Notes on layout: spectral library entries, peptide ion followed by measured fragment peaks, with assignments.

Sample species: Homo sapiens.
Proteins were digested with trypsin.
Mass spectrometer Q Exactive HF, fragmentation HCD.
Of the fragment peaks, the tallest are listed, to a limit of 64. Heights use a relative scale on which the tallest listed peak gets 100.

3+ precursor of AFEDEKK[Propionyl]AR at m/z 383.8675
84.045	7 = Imm-E-H2O
84.081	19 = Imm-K-NH3
86.097	12
102.056	8 = Imm-E
113.072	5
114.092	8
120.081	100 = Imm-F
126.092	10
129.102	29
131.082	8
136.076	19
140.107	16
150.059	6
157.134	16
159.077	5
175.119	24 = y1
185.128	5
191.118	52 = a2
199.071	3
207.113	21
217.082	4 = internal-ED-CO
219.113	9 = b2
221.096	7
227.066	4 = internal-ED-H2O
235.108	13
240.134	7
245.077	4 = internal-ED
246.156	17 = y2
249.123	15 = internal-FE-CO
271.177	3 = y4-NH3++
277.119	6 = internal-FE
279.689	10 = y4++
284.232	8
291.187	3
329.181	7
332.653	6
335.206	33 = y5-H2O++
344.211	15 = y5++
374.196	4
392.145	5 = internal-FED
395.900	3
401.724	19 = y6++
409.230	13
417.262	3
430.277	35 = y3
439.276	3
448.235	4
457.240	47 = y7-H2O++
466.245	25 = y7++
467.259	3
467.784	7
468.283	7
521.776	3
537.324	4
539.780	24 = y8++
558.372	18 = y4
567.244	4
580.367	9
581.366	15
606.327	6
607.325	17
687.415	12 = y5
802.442	18 = y6
931.486	4 = y7
Match confidence: 0.90

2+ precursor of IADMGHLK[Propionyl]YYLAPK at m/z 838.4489
126.092	10
129.103	19 = y1-H2O
130.087	6 = y1-NH3
136.076	15 = Imm-Y
140.107	59
147.113	15 = y1
154.087	14
157.134	11 = a2
175.120	9
185.130	6 = b2
223.156	6 = internal-HL-CO
226.156	18 = y2-H2O
241.155	8
244.166	100 = y2
251.151	5 = internal-HL
300.157	16 = b3
303.235	9
315.203	19 = y3
317.151	8
334.177	6
378.215	18
428.285	11 = y4
466.304	5
469.228	7
491.303	6
565.373	7
594.842	7 = y9++
597.278	9
603.388	6
623.348	6 = y10++
625.276	16 = b6
685.394	9
688.878	6 = y11++
710.365	6 = a7
738.362	17 = b7
746.393	5 = y12++
754.415	6 = y6
755.396	6
786.433	8
832.449	6
853.549	6
922.483	19 = b8
938.536	9 = y7
965.538	5
1002.545	8
1012.532	6
1051.610	8 = y8
1053.480	7
1067.613	10
1080.639	5
1085.545	18 = b9
1178.632	7
1184.518	17
1185.521	17
1205.755	7
1246.717	6
1248.614	23 = b10
1290.650	8
1297.615	5
1298.608	7
1361.696	12 = b11
1432.738	18 = b12
1434.698	5
1435.696	6
Match confidence: 0.90

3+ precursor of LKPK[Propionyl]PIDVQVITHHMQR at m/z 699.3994
174.059	5
175.119	16 = y1
183.150	6
209.140	27
228.135	5 = internal-VQ
237.135	27
242.187	8 = b2
246.156	26
254.187	24 = internal-PK[Propionyl]-CO
282.182	58 = internal-PK[Propionyl]
289.086	10
303.237	6
326.171	10 = internal-PID
354.674	5 = y5++
360.124	11
425.243	5 = internal-PIDV
434.218	8 = y3
438.272	5
472.776	10
553.296	7 = internal-PIDVQ
559.321	5
571.278	20 = y4
607.348	11 = internal-PK[Propionyl]PID
619.007	43 = y15+++
624.837	8 = y10++
652.368	6 = internal-PIDVQV
661.708	6 = y16+++
666.872	15
667.375	16
682.346	10 = y11++
687.425	5
708.335	20 = y5
715.410	7
722.384	6
778.912	7 = y13-NH3++
786.448	12
787.419	100 = y13++
809.385	31 = y6
818.931	18
834.480	7
837.391	9
875.952	9
879.476	7 = y14++
880.492	5
885.512	6
922.471	25 = y7
928.008	27 = y15++
933.547	7
942.580	5
956.557	6
957.577	5
965.521	6
966.452	9
1021.539	16 = y8
1037.485	7
1096.614	26
1098.608	5
1149.597	14 = y9
1151.578	6
1160.613	18
1195.671	5
1248.669	6 = y10
1363.690	7 = y11
1573.831	28 = y13
Match confidence: 0.90

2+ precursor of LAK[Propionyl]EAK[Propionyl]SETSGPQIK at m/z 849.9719
129.103	9 = y1-H2O
130.087	6 = y1-NH3
140.108	100
147.113	12 = y1
157.134	22 = a2
175.119	16
185.129	8 = b2
202.157	9
216.605	5
226.119	6 = internal-PQ
228.171	6 = internal-AK[Propionyl]-CO
242.151	7 = internal-QI
256.166	24 = internal-AK[Propionyl]
260.197	7 = y2
276.137	7
283.141	5 = internal-GPQ
286.177	11 = internal-K[Propionyl]E-CO
296.162	10 = internal-K[Propionyl]E-H2O
314.172	25 = internal-K[Propionyl]E
333.214	9
355.236	5
367.199	11 = internal-AK[Propionyl]E-H2O
369.251	76 = b3
385.210	37 = internal-AK[Propionyl]E
389.221	5
402.233	7
410.242	6
413.203	10
456.244	8 = internal-AK[Propionyl]EA
461.273	6
480.285	6 = b4-H2O
483.260	6
485.309	26 = y4
498.294	20 = b4
542.332	28 = y5
569.332	18 = b5
608.341	10
629.364	27 = y6
640.367	6
730.414	26 = y7
739.898	8
748.909	6 = y13-H2O++
753.456	8 = b6
757.911	8 = y13++
758.408	13 = y13++ iso1
770.899	6
771.392	8
818.936	6
819.429	10
828.447	13
831.455	8
831.929	8
839.938	10
840.437	32
859.459	25 = y8
928.486	6 = y9-H2O
946.488	95 = y9
1071.613	5
1130.610	56 = y10
1201.645	78 = y11
1312.676	10 = y12-H2O
1330.692	63 = y12
1342.777	6
1514.815	5 = y13
Match confidence: 0.90